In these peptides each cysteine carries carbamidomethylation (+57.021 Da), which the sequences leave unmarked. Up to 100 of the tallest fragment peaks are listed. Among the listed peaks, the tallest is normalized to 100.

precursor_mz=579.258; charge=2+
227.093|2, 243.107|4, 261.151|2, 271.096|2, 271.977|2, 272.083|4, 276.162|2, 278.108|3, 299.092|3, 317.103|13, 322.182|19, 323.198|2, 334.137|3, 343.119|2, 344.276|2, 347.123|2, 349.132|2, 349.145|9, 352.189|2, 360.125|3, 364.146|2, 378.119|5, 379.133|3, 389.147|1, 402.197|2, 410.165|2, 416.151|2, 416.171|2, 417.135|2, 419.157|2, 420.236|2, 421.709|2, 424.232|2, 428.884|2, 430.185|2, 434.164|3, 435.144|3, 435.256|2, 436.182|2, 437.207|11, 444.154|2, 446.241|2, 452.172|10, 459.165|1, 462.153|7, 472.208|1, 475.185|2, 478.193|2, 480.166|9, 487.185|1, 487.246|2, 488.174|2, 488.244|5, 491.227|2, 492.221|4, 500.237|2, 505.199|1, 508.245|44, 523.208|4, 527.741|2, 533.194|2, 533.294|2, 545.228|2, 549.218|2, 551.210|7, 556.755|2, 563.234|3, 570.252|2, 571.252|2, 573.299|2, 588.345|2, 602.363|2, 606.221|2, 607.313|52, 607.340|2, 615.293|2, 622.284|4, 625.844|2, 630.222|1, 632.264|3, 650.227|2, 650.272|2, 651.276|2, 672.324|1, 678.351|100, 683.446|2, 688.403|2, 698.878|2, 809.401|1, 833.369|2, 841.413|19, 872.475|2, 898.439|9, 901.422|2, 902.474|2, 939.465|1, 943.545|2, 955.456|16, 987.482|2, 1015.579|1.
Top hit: SDGGYAVADFR, 99%
Calculated monoisotopic mass: 1156.5149 Da; Share of listed intensity explained: 68%; Neutral mass: 1156.501 Da; Residues the ladder does not order: S1-D2, F10-R11
Matched peaks:
299.092,b4-H2O
317.103,b4
322.182,y2
334.137,int. ADF
349.145,int. GGYA
437.207,y3
452.172,a5
462.153,b5-H2O
480.166,b5
491.227,y4-NH3
508.245,y4
523.208,a6
533.194,b6-H2O
551.210,b6
570.252,parent-H2O^2+
607.313,y5
632.264,b7-H2O
650.272,b7
678.351,y6
841.413,y7
898.439,y8
955.456,y9

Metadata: Enzymatic digestion was performed using trypsin.